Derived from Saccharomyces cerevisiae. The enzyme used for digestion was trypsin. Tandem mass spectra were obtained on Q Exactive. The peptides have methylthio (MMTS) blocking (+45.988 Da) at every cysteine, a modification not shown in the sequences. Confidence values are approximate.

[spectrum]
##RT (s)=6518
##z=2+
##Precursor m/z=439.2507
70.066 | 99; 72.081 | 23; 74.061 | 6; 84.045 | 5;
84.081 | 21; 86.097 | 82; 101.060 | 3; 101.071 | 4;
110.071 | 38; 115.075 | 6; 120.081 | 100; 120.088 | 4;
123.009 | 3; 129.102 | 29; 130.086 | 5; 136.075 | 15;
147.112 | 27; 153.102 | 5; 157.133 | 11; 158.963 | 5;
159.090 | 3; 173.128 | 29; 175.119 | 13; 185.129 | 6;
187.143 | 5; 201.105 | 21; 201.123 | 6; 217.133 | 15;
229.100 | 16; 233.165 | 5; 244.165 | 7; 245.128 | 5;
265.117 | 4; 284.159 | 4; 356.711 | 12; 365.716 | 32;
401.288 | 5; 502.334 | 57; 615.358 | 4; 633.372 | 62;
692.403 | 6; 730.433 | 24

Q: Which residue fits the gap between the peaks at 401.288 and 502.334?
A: Gap of 101.046 observed, consistent with residue mass 101.048 for threonine (T).

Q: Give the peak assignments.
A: 175.119 y1 +R | 401.288 y3 +LI | 502.334 y4 +T | 633.372 y5 +M | 730.433 y6 +P | 365.716 y6^2 | 245.128 b2 +FP | 615.358 y5-H2O | 356.711 y6-H2O^2 | 217.133 a2 | 201.105 internal PM-CO | 229.100 internal PM | 70.066 Imm-P | 74.061 Imm-T | 86.097 Imm-L/I | 120.081 Imm-F

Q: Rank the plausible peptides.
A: FPMTLIR (99%)

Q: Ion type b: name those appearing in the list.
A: b2.

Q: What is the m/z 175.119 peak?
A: The annotation at m/z 175.119 is y1, which stands for the last residue (R), charge 1+.